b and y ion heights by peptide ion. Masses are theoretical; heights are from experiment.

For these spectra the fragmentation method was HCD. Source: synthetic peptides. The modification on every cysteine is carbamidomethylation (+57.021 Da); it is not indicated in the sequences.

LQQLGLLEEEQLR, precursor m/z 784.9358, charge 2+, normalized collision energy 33
175.119 0.13 <y1+>,
242.150 0.70 <b2+>,
288.203 0.05 <y2+>,
370.208 0.44 <b3+>,
416.262 0.09 <y3+>,
483.293 0.06 <b4+>,
540.314 0.04 <b5+>,
545.304 0.14 <y4+>,
653.398 0.03 <b6+>,
674.347 0.22 <y5+>,
766.482 0.01 <b7+>,
803.389 0.38 <y6+>,
916.473 0.55 <y7+>,
1029.557 0.20 <y8+>,
1086.579 1.00 <y9+>,
1199.663 0.44 <y10+>,
1327.722 0.37 <y11+>

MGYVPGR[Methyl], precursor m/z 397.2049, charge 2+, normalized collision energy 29
189.069 0.16 <b2+>,
189.135 0.25 <y1+>,
221.642 0.02 <y4++>,
343.209 1.00 <y3+>,
352.133 0.31 <b3+>,
442.277 0.30 <y4+>,
605.341 0.29 <y5+>,
662.362 0.98 <y6+>

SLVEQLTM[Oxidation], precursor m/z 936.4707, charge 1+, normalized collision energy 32
166.053 0.46 <y1+>,
201.123 0.78 <b2+>,
267.101 1.00 <y2+>,
300.192 0.69 <b3+>,
380.185 0.33 <y3+>,
429.234 0.44 <b4+>,
508.244 0.13 <y4+>,
557.293 0.33 <b5+>,
637.286 0.05 <y5+>,
670.377 0.26 <b6+>,
771.425 0.07 <b7+>

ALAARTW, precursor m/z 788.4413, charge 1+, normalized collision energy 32
185.128 0.30 <b2+>,
256.166 0.59 <b3+>,
306.145 0.26 <y2+>,
327.203 0.18 <b4+>,
483.304 1.00 <b5+>,
533.283 0.14 <y4+>,
584.352 0.42 <b6+>

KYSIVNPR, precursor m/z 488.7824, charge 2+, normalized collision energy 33
175.119 0.02 <y1+>,
272.172 0.06 <y2+>,
292.166 0.07 <b2+>,
379.198 0.01 <b3+>,
386.215 0.05 <y3+>,
485.283 0.16 <y4+>,
598.367 0.13 <y5+>,
685.399 1.00 <y6+>,
848.462 0.75 <y7+>

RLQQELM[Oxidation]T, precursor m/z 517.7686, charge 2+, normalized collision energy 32
120.066 0.09 <y1+>,
263.658 0.02 <b4++>,
267.101 0.19 <y2+>,
270.192 0.06 <b2+>,
328.180 0.16 <b5++>,
398.251 0.20 <b3+>,
526.310 0.22 <b4+>,
655.352 1.00 <b5+>,
768.436 0.75 <b6+>,
915.472 0.09 <b7+>

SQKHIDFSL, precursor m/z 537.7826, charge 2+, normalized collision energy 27
110.071 0.02 <imm(H)>,
132.102 0.30 <y1+>,
216.098 0.37 <b2+>,
219.134 0.82 <y2+>,
344.193 0.04 <b3+>,
355.185 0.23 <b6++>,
366.202 0.15 <y3+>,
428.719 0.40 <b7++>,
430.237 0.03 <y7++>,
472.235 1.00 <b8++>,
494.267 0.09 <y8++>,
594.336 0.41 <b5+>,
709.363 0.47 <b6+>,
731.372 0.17 <y6+>,
856.431 0.54 <b7+>,
859.467 0.42 <y7+>,
943.463 0.31 <b8+>

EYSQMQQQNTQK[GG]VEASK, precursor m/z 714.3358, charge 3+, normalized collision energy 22
234.145 0.05 <y2+>,
293.113 0.14 <b2+>,
305.182 0.07 <y3+>,
380.145 0.02 <b3+>,
388.219 0.03 <y6++>,
434.225 0.08 <y4+>,
452.248 0.03 <y7++>,
502.772 0.16 <y8++>,
508.204 0.03 <b4+>,
533.293 0.07 <y5+>,
559.794 0.14 <y9++>,
623.823 0.16 <y10++>,
639.244 0.04 <b5+>,
687.852 0.34 <y11++>,
751.882 0.44 <y12++>,
767.303 0.04 <b6+>,
775.431 0.06 <y6+>,
817.402 1.00 <y13++>,
881.431 0.19 <y14++>,
903.489 0.04 <y7+>,
924.947 0.94 <y15++>,
1004.537 0.04 <y8+>,
1118.580 0.04 <y9+>

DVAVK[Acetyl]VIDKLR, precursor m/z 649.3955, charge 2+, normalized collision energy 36
175.119 0.16 <y1+>,
215.103 0.70 <b2+>,
286.140 0.75 <b3+>,
288.203 0.06 <y2+>,
385.208 0.16 <b4+>,
416.298 0.47 <y3+>,
457.295 0.31 <y7++>,
506.829 0.19 <y8++>,
531.325 0.22 <y4+>,
542.348 0.26 <y9++>,
555.314 0.09 <b5+>,
591.882 0.03 <y10++>,
644.409 0.53 <y5+>,
654.382 0.02 <b6+>,
743.477 0.89 <y6+>,
913.583 1.00 <y7+>,
1012.651 0.40 <y8+>,
1083.688 0.39 <y9+>

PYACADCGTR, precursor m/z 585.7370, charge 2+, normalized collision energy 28
175.119 0.08 <y1+>,
261.123 0.42 <b2+>,
332.160 0.27 <b3+>,
333.188 0.02 <y3+>,
420.160 0.03 <y7++>,
455.679 0.02 <y8++>,
492.191 0.09 <b4+>,
493.219 0.31 <y4+>,
537.211 0.10 <y9++>,
563.228 0.06 <b5+>,
608.246 0.27 <y5+>,
678.255 0.09 <b6+>,
679.283 0.27 <y6+>,
839.313 0.39 <y7+>,
910.351 1.00 <y8+>,
1073.414 0.33 <y9+>

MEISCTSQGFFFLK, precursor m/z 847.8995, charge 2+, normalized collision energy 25
147.113 0.12 <y1+>,
260.197 0.14 <y2+>,
261.090 1.00 <b2+>,
374.174 0.29 <b3+>,
407.265 0.19 <y3+>,
461.206 0.15 <b4+>,
554.334 0.20 <y4+>,
617.800 0.08 <y10++>,
621.237 0.05 <b5+>,
661.316 0.08 <y11++>,
701.402 0.05 <y5+>,
717.858 0.28 <y12++>,
722.285 0.04 <b6+>,
758.424 0.27 <y6+>,
782.379 0.03 <y13++>,
886.482 0.13 <y7+>,
937.375 0.04 <b8+>,
973.514 0.37 <y8+>,
994.397 0.02 <b9+>,
1074.562 0.42 <y9+>,
1141.465 0.04 <b10+>,
1234.593 0.36 <y10+>,
1288.534 0.03 <b11+>,
1321.625 0.88 <y11+>,
1434.709 0.25 <y12+>,
1548.686 0.02 <b13+>,
1563.751 0.03 <y13+>